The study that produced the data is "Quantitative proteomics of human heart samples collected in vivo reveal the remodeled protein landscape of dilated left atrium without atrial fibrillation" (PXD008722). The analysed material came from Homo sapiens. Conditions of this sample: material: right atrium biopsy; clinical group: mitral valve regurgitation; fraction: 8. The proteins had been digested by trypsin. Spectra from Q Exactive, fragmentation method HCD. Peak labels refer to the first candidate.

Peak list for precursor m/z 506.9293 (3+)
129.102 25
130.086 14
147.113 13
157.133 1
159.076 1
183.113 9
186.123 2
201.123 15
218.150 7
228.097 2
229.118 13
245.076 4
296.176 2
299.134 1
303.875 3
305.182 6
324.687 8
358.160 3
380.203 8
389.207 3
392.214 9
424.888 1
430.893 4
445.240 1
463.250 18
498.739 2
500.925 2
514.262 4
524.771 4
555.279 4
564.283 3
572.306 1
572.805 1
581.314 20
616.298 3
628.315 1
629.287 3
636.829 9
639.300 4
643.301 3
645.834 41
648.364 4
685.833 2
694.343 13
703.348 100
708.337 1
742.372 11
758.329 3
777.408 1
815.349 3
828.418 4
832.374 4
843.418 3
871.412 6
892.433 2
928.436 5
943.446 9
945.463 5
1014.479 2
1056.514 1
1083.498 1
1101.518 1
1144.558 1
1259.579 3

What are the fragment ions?
y1 147.11; y2 218.15; y3 305.18; y4 392.21; y5 463.25; y6(2+) 296.18; y7 648.36; y7(2+) 324.69; y8 777.41; y8(2+) 389.21; y9 892.43; y10(2+) 524.77; y11(2+) 581.31; y12(2+) 645.83; y12(3+) 430.89; y13(2+) 703.35; b2 229.12; b3 358.16; b6 742.37; b7 871.41; b8 928.44; b10(2+) 564.28; y1-H2O 129.10; y1-NH3 130.09; y5-H2O 445.24; y8-H2O(2+) 380.20; y11-H2O(2+) 572.31; y11-NH3(2+) 572.81; y12-H2O(2+) 636.83; y13-H2O(2+) 694.34; b10-H2O(2+) 555.28; a2 201.12; a7 843.42; p-H2O(3+) 500.93; int AS 159.08; int GK 186.12; int DE 245.08; int DELR 514.26

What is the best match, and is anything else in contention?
{"LDELRDEGKASSAK": "very strong, 99%"}